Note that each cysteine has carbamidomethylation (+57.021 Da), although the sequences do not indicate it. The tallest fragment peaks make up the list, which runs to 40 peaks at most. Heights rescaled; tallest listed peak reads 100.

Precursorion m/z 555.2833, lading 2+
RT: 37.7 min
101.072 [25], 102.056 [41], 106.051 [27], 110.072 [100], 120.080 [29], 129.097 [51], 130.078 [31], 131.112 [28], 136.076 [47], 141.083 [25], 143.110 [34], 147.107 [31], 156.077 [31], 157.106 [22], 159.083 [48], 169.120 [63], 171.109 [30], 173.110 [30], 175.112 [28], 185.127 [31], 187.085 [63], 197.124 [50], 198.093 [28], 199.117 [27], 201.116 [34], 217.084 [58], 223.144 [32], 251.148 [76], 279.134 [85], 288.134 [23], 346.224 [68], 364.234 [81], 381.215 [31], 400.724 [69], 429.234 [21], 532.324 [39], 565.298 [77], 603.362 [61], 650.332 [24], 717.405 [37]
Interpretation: HLIPAANTGES
Conf.: 0.99
PTMs: none | Elemental formula: C47H76N14O17 | Calculated monoisotopic mass: 1108.5513 Da | Precursor mass error: +0.7 ppm | Matched intensity: 39% | Bonds covered: 6 of 10 | Protein: 14-3-3 protein epsilon (YWHAE, P62258) | Protein positions: 107-117 | Residues whose order the peaks leave open: H1-L2, P4-A5, T8-E10
Assigned peaks:
mz,ion
106.05,y1
251.15,b2
364.23,b3
532.32,b5
603.36,b6
717.41,b7
217.08,y2-H2O
346.22,b3-H2O
400.72,b8-H2O^2
429.23,b9-H2O^2
102.06,imm. E
110.07,imm. H

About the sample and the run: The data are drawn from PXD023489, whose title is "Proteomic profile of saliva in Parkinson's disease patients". Sample source (organism): Homo sapiens. Sample conditions: material: saliva. enzyme=trypsin. Instrument: Q Exactive.